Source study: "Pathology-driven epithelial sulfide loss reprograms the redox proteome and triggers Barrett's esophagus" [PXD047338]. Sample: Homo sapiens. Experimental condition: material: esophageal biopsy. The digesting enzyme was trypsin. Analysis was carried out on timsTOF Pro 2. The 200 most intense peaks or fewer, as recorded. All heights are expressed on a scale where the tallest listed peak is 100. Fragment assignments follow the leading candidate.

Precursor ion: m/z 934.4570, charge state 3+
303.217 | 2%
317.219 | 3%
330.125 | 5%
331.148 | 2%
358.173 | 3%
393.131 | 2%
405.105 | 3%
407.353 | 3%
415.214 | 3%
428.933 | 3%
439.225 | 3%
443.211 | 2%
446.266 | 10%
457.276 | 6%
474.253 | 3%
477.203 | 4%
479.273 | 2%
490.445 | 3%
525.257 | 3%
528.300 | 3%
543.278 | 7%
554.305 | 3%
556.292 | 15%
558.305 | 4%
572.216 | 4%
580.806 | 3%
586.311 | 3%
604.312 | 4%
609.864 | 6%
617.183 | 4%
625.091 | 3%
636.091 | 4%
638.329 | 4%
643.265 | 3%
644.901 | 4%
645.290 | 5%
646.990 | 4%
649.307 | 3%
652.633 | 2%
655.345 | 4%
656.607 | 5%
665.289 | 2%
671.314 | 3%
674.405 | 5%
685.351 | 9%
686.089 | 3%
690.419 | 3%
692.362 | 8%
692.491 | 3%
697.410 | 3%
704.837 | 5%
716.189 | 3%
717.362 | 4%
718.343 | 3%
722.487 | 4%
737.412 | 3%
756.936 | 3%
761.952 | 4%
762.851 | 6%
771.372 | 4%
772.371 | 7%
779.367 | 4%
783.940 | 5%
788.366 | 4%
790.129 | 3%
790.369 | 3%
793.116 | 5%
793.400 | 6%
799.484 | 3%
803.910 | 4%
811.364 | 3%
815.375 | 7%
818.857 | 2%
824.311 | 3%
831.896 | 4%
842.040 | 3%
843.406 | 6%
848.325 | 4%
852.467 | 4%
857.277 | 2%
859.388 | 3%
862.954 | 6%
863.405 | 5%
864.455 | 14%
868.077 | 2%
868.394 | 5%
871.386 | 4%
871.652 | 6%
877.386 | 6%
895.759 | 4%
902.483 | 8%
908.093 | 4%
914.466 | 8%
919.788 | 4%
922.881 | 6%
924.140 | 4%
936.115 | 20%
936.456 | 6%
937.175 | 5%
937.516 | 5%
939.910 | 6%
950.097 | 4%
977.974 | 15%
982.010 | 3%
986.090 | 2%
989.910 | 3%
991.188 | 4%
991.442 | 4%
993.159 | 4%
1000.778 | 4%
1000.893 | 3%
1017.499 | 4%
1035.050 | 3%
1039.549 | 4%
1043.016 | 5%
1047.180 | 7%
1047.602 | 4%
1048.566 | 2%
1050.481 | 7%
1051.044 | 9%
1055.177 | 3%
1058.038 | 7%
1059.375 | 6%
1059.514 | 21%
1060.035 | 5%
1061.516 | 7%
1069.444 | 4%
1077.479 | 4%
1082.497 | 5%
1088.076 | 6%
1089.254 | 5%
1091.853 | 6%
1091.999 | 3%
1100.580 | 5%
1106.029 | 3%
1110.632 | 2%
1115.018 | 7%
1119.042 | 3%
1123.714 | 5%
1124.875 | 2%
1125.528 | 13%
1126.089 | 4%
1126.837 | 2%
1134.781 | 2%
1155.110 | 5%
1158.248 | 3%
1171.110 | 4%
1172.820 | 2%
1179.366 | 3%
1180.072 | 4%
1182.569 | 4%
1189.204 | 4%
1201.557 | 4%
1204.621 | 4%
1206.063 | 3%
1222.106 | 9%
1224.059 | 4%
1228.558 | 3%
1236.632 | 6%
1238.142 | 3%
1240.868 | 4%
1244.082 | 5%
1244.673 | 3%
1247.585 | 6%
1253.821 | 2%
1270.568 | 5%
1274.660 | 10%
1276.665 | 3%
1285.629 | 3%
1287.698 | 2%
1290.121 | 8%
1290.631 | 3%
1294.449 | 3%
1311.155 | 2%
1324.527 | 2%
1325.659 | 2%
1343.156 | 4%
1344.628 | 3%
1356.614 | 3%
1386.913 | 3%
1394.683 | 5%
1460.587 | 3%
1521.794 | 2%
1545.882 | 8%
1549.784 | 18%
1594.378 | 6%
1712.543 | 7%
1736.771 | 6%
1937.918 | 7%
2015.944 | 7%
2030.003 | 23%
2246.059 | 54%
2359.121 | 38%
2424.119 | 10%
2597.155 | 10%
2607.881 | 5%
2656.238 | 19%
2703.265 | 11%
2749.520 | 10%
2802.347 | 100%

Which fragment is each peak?
317.219 y(3), 446.266 y(4), 692.362 y(6), 793.400 y(7), 864.455 y(8), 1048.566 y(10), 1549.784 y(14), 2030.003 y(18), 2246.059 y(20), 2359.121 y(21), 1180.072 y(21)++, 1236.632 y(22)++, 330.125 b(3), 443.211 b(4), 556.292 b(5), 685.351 b(6), 772.371 b(7), 704.837 b(12)++, 877.386 b(15)++, 1937.918 b(17), 528.300 y(5)-NH3, 580.806 y(11)-NH3++, 1050.481 y(19)-NH3++, 1115.018 y(20)-NH3++, 1204.621 y(22)-CH4SO++, 1285.629 y(23)-NH3++, 1343.156 y(24)-NH3++, 1736.771 b(15)-NH3, 868.394 b(15)-H2O++, 415.214 a(4), 477.203 internal TM[Oxidation]VE

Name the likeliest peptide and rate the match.
VDDLLESYM[Oxidation]GIRDTELAATM[Oxidation]VELGK, probability 0.99

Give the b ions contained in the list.
b3, b4, b5, b6, b7, b12, b15 and b17.